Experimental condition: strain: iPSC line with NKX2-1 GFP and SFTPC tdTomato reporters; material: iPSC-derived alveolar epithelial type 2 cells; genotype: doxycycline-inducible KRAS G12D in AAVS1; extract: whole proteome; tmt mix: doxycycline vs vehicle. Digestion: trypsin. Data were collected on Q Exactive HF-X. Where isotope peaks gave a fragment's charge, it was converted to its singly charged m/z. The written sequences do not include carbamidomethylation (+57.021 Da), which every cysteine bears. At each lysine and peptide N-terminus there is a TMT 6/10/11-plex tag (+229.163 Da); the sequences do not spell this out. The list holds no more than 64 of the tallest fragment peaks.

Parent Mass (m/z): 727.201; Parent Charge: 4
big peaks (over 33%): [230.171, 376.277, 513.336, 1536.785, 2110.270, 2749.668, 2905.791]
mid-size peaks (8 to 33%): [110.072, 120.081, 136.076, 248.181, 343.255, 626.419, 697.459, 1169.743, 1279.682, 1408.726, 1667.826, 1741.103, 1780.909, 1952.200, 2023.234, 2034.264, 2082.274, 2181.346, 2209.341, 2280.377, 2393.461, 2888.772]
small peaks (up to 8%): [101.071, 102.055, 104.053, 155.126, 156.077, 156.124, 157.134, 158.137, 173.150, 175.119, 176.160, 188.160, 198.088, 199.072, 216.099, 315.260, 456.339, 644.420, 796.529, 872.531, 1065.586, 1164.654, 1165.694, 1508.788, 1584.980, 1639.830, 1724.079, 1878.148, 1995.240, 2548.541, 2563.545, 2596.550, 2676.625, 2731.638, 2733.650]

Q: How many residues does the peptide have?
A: The peptide has 20 residues.

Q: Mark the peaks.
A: y1+ +K 376.277 | y2+ +H 513.336 | y3+ +L 626.419 | y4+ +A 697.459 | y5+ +V 796.529 | y9+ 1165.694 | y13+ 1878.148 | y14+ +R 2034.264 | y19+ 2563.545 | b1+ +I 343.255 | b2+ +L 456.339 | b4+ +ST 644.420 | b6+ +ID 872.531 | b11+ 1741.103 | b13+ +PN 1952.200 | b14+ +A 2023.234 | b15+ +S 2110.270 | b16+ +V 2209.341 | b17+ +A 2280.377 | b18+ +L 2393.461 | b11-NH3+ 1724.079 | a1+ 315.260 | a14+ 1995.240 | a15+ 2082.274 | a16+ 2181.346 | parent+ 2905.791 | imm(E) 102.055 | imm(H) 110.072 | tag ion 230.171

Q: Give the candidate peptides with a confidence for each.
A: ILSTIDRELLKPNASVALHK - confident, 99%

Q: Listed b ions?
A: b1, b2, b4, b6, b11, b13, b14, b15, b16, b17 and b18.

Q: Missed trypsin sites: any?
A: The number of missed sites is 1: after R7.

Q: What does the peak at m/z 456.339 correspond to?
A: mz=456.339; ion=b2+; description=the first 2 residues (IL), charge 1+